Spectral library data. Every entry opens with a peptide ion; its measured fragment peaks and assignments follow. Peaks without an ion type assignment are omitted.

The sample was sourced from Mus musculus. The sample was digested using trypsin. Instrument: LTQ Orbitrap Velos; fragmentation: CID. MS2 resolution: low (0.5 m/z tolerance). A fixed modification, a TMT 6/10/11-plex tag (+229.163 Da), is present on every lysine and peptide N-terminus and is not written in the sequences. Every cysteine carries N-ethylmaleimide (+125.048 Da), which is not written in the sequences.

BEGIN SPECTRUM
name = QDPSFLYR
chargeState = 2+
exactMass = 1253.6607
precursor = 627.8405
#Mass	rel. int.	label
782.4	1.00	y6
473.3	0.83	b2
619.0	0.21	precursor-H2O++
783.4	0.10	y6 M+1
917.5	0.07	b6
1080.5	0.05	b7
804.4	0.05	b5
474.1	0.04	b2 M+1
358.3	0.04	b1
897.4	0.03	y7
764.4	0.02	y6-H2O
END SPECTRUM
P(correct): 0.99

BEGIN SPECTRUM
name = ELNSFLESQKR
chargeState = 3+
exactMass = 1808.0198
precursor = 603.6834
#Mass	rel. int.	label
374.4	1.00	y4++
817.8	0.35	b10++
673.4	0.31	b4
1062.5	0.30	b7
730.4	0.24	y4-NH3
669.6	0.23	y9++
586.3	0.21	b3
359.3	0.19	b1
472.3	0.18	b2
674.4	0.16	b4 M+1
660.4	0.12	y3
933.6	0.12	b6
747.4	0.11	y4
655.4	0.11	b4-H2O
731.5	0.08	y4-NH3 M+1
495.5	0.08	y6++
END SPECTRUM
P(correct): 0.99

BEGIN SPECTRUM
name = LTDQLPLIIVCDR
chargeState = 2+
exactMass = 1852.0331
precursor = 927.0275
#Mass	rel. int.	label
1294.6	1.00	y10
559.4	0.69	b3
918.4	0.51	precursor-H2O++
1166.6	0.49	y9
1053.6	0.41	y8
687.4	0.29	b4
1054.6	0.21	y8 M+1
1409.7	0.20	y11
730.4	0.20	y5
1295.6	0.17	y10 M+1
END SPECTRUM
P(correct): 0.98